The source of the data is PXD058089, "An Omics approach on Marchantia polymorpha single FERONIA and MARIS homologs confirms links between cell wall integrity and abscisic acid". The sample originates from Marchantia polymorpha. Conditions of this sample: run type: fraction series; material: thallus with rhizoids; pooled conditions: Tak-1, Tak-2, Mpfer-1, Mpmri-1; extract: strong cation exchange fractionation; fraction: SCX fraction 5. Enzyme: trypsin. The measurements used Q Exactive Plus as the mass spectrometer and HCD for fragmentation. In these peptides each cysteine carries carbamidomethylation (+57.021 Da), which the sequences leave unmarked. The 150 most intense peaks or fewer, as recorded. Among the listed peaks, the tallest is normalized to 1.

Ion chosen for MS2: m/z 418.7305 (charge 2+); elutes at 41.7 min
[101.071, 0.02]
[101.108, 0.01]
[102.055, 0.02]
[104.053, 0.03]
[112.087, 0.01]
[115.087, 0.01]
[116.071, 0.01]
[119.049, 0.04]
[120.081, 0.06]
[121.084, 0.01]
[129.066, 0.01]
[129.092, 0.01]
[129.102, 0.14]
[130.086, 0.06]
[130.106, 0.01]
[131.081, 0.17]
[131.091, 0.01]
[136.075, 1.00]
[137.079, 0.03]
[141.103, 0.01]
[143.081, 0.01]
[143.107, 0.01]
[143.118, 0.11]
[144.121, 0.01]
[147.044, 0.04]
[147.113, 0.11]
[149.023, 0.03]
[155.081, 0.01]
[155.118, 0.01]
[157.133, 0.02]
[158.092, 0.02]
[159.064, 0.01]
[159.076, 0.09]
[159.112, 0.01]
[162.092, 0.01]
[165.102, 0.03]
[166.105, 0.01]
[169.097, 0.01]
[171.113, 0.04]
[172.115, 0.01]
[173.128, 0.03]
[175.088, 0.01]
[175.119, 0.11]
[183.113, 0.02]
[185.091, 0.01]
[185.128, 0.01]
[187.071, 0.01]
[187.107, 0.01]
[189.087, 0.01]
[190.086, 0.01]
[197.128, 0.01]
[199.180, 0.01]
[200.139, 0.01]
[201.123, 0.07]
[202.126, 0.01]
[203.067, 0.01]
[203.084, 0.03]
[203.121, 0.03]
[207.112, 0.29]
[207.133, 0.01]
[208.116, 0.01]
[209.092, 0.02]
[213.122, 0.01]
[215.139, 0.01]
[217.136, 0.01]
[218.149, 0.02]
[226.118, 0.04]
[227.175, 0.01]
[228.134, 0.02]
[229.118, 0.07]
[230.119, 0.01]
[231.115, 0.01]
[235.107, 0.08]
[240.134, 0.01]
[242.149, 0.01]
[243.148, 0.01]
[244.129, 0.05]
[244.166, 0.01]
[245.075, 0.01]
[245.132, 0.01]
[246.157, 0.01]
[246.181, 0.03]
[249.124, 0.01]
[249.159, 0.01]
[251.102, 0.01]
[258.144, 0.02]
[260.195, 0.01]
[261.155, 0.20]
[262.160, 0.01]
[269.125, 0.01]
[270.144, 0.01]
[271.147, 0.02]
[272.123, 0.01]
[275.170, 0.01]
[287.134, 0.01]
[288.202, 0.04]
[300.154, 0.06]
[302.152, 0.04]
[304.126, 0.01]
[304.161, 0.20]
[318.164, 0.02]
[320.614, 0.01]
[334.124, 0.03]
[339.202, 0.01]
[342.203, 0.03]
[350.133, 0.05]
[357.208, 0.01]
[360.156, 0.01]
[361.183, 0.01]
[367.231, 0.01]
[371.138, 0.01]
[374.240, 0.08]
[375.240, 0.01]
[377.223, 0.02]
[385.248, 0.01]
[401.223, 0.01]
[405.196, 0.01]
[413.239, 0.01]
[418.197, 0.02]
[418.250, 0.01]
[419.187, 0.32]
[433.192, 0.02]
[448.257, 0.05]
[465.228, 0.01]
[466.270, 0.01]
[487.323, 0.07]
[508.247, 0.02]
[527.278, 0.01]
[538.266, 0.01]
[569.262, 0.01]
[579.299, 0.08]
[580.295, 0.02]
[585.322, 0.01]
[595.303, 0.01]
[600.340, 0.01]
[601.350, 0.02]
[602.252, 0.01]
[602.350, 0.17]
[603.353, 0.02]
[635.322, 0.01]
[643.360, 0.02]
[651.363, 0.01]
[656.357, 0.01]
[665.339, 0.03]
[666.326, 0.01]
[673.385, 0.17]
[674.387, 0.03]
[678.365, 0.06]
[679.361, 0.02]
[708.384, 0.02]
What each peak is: y1 +K = 147.113, y2 +N = 261.155, y3 +L = 374.240, y4 +L = 487.323, y4 2+ = 244.166, y5 +D = 602.350, y6 +A = 673.385, b2 +YA = 235.107, b3 +D = 350.133, y1-H2O = 129.102, y1-NH3 = 130.086, y2-NH3 = 244.129, y5-NH3 = 585.322, y6-NH3 = 656.357, a2 = 207.112, internal AD-CO = 159.076, internal AD = 187.071, internal LL-CO = 199.180, internal LN-CO = 200.139, internal DL-CO = 201.123, internal LL = 227.175, internal LN = 228.134, internal DL = 229.118, internal ADL = 300.154, internal DLL = 342.203, internal ADLL = 413.239, Imm-K = 101.108, Imm-Y = 136.075, y1-H2O 13C = 130.106, y1-NH3 13C = 131.091, Imm-Y 13C = 137.079, internal DL-CO 13C = 202.126, a2 13C = 208.116, internal DL 13C = 230.119, y2-NH3 13C = 245.132, y2 13C = 262.160, y3 13C = 375.240, y5 13C = 603.353, y6 13C = 674.387
Top hit: YADLLNK
Conf.: 99%
Close rivals: none
Mods: none
Formula: C38H61N9O12
Precursor error: +3.0 ppm
Cleavages seen: 6 of 6
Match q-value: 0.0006
Protein match: Non-haem dioxygenase N-terminal domain-containing protein (Mp_1g02370, A0AAF6AKP8)
Residues: 16-22
Observed mass: 835.446 Da
Order taken from the database: none